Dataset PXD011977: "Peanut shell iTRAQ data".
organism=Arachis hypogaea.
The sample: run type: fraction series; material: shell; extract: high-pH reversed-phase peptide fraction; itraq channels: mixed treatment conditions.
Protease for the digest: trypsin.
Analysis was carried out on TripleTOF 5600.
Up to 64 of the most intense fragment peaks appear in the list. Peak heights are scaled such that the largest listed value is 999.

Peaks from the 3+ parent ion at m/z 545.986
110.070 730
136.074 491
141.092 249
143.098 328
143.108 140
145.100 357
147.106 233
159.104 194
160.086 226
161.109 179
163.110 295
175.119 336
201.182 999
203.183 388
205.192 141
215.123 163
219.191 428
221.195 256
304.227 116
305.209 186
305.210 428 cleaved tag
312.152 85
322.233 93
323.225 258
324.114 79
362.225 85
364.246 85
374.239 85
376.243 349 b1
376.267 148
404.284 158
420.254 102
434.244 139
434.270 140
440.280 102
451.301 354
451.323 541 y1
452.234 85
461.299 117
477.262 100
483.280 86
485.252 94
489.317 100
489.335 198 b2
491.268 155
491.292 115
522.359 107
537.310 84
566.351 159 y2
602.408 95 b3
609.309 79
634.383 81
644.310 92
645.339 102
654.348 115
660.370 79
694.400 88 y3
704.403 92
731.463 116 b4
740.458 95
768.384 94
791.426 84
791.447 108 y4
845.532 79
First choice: [iTRAQ8plex]-AILENPQDK[iTRAQ8plex] (90%)
PTMs: an iTRAQ 8-plex tag on the N-terminus and an iTRAQ 8-plex tag on K9 | Protein match: NADH-cytochrome b5 reductase (Ahy_A06g028971, A0A445CS99) | Location: 169-177 | Organism: Arachis hypogaea